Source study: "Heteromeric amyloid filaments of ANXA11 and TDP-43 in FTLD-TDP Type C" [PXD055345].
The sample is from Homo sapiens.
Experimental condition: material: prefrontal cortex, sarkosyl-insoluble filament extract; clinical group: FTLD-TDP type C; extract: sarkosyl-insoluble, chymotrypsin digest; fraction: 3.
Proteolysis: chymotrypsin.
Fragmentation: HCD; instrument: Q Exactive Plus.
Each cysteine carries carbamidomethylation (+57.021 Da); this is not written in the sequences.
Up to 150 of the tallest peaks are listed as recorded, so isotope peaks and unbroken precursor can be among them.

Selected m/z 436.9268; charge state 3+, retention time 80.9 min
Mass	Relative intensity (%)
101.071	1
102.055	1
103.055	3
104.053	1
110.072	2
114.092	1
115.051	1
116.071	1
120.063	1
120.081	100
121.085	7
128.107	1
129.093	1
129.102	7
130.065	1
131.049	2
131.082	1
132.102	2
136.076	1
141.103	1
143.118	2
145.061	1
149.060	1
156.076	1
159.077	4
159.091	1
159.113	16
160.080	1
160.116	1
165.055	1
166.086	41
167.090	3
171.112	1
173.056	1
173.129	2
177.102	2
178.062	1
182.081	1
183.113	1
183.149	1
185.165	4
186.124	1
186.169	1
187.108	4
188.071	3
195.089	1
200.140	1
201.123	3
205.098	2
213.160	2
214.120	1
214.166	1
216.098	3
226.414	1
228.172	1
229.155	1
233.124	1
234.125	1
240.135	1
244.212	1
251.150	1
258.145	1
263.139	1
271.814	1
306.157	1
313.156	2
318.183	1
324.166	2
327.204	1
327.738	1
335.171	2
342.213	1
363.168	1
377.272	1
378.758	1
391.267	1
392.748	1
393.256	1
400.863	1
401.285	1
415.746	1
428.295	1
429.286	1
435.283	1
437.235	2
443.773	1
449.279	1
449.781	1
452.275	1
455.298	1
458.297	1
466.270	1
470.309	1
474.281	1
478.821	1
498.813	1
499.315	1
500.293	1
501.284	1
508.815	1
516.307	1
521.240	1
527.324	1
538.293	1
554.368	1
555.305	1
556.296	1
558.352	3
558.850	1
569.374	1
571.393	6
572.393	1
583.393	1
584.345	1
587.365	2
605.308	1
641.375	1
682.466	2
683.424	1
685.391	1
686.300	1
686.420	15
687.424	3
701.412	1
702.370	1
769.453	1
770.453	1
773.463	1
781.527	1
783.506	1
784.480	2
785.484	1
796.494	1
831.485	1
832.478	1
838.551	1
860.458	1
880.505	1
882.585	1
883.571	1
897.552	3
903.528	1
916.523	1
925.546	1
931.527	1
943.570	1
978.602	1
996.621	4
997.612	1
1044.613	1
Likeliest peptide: VKKNVLVTGGFF - 90%
Elemental formula: C63H101N15O15 | Calculated mass: 1307.7602 Da | Share of listed intensity explained: 58% | Source protein: FUN14 domain-containing protein 2 (FUNDC2, Q9BWH2) | Protein positions: 169-180 | Precursor neutral mass: 1307.759 Da | Order taken from the database: V1-K2, K3-N4
Explained peaks: 115.051 internal GG, 120.081 imm. F, 121.085 imm. F isotope, 131.082 internal TG-CO, 159.077 internal TG, 160.080 internal TG isotope, 166.086 y1+, 167.090 y1+ isotope, 173.129 internal VT-CO, 177.102 internal GF-CO, 183.113 internal VT-H2O, 185.165 internal VL-CO, 186.124 internal NV-CO, 186.169 internal VL-CO isotope, 201.123 internal VT, 205.098 internal GF, 213.160 internal VL, 214.120 internal NV, 216.098 internal TGG, 228.172 b2+, 240.135 internal VTG-H2O, 258.145 internal VTG, 313.156 y2+, 327.204 internal NVL, 342.213 internal KNV, 363.168 internal TGGF, 391.267 b7++, 455.298 internal KNVL, 470.309 b4+, 498.813 b10++, 499.315 b10++ isotope, 569.374 b5+, 682.466 b6+, 781.527 b7+, 882.585 b8+, 978.602 b10-H2O+, 996.621 b10+